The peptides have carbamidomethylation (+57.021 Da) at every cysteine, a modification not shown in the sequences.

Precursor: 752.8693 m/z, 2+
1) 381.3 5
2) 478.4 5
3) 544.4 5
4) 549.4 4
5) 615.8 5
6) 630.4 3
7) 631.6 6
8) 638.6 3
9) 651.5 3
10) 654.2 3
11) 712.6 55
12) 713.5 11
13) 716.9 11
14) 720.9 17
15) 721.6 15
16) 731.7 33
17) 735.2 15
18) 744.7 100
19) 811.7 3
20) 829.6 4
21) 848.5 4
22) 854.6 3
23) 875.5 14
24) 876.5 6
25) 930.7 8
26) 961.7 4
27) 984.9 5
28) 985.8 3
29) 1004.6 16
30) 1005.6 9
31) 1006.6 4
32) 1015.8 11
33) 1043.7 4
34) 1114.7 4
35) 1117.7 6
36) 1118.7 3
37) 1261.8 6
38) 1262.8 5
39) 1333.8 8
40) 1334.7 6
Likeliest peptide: (+43.01)-KSEIEYYAM(+15.99)LAK
How sure: toss-up, 55%
Could also be: K(+43.01)SEIEYYAM(+15.99)LAK (long shot, 30%)
Precursor neutral mass: 1503.724 Da
Ions assigned, assuming the first:
478.4: y4
549.4: y5
630.4: b5
712.6: y6
713.5: y6 isotope
875.5: y7
876.5: y7 isotope
1004.6: y8
1005.6: y8 isotope
1117.7: y9
1118.7: y9 isotope
1333.8: y11
1334.7: y11 isotope

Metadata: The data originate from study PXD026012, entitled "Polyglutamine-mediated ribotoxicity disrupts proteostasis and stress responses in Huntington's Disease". Species in the dataset: Homo sapiens and Mus musculus. Conditions of this sample: method: CID, ion trap MS/MS peak list (MaxQuant). The protease here was trypsin. Expect fragment mass errors of up to 0.5 m/z.